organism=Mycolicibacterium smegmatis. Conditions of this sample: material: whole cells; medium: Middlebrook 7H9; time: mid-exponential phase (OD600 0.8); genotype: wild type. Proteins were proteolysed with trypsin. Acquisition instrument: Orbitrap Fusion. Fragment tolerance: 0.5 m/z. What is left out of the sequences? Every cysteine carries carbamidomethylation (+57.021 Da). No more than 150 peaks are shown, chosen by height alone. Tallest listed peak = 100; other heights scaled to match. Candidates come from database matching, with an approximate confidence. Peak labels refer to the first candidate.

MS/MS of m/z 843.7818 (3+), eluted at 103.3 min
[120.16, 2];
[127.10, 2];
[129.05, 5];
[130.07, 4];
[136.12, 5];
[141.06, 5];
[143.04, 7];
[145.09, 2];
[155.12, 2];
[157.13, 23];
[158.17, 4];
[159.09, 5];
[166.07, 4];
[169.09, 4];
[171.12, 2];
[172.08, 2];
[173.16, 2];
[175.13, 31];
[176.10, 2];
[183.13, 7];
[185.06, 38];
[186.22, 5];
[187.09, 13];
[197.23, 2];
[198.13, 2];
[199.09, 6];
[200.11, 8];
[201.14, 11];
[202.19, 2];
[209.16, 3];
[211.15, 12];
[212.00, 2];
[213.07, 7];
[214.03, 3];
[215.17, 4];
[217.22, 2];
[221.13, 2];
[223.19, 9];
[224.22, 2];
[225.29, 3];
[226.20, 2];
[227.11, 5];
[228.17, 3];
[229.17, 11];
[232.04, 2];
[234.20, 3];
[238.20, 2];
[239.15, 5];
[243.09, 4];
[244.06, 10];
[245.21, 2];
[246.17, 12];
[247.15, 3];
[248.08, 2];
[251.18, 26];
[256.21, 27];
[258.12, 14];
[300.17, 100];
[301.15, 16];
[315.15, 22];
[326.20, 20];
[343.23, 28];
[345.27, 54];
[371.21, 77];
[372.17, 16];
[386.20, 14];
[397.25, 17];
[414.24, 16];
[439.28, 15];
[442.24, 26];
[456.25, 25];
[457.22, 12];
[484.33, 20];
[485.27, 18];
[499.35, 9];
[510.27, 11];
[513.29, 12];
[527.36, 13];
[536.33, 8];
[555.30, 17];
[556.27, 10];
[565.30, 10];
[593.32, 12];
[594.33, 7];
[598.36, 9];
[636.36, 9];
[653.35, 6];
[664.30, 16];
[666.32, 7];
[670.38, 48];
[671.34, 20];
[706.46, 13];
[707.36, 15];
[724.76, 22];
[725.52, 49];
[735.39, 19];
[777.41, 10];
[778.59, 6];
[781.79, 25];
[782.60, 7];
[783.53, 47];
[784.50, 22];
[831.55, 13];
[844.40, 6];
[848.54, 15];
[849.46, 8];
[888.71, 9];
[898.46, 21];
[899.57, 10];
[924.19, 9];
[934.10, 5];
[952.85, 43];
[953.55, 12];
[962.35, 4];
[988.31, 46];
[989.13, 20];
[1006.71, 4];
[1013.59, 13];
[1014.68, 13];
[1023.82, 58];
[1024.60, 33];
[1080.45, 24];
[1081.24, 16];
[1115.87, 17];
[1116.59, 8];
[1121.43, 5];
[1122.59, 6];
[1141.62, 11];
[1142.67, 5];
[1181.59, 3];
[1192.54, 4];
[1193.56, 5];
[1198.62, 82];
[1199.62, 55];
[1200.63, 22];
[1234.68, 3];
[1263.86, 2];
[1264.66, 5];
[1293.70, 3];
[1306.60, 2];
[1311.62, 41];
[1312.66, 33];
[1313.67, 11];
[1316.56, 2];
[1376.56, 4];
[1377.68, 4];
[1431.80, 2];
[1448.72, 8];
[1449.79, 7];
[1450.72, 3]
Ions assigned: y1 = 175.13 | y2 = 246.17 | y3 = 345.27 | y3^2 = 173.16 | y6 = 670.38 | y7 = 783.53 | y8 = 898.46 | y9 = 1013.59 | y10 = 1141.62 | y11 = 1198.62 | y12 = 1311.62 | y13 = 1448.72 | y13^2 = 724.76 | y16^2 = 888.71 | y17^2 = 924.19 | y18^2 = 952.85 | y19^2 = 988.31 | y20^2 = 1023.82 | y22^2 = 1115.87 | b2 = 187.09 | b3 = 300.17 | b4 = 371.21 | b5 = 484.33 | b6 = 555.30 | y1-H2O = 157.13 | y2-NH3 = 229.17 | y4-H2O = 442.24 | y11-NH3 = 1181.59 | y12-H2O = 1293.70 | b2-H2O = 169.09 | a2 = 159.09 | a4 = 343.23 | a5 = 456.25 | a6 = 527.36 | a7 = 598.36 | y23^3 or y14^2 = 781.79 | b4 M+1 = 372.17 | y6 M+1 = 671.34 | y7 M+1 = 784.50 | y8 M+1 = 899.57 | y11 M+1 = 1199.62 | y12 M+1 = 1312.66 | y13 M+1 = 1449.79
Candidate: ADIALAAGADVLHLGQDDLPLDVAR 99%
Matched intensity: 55% | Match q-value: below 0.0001 | Source protein: Thiamine-phosphate synthase (thiE, A0QQK7) | Organism: Mycolicibacterium smegmatis | Neutral mass: 2528.324 Da | Order taken from the database: A1-D2, D10-L12, P20-D22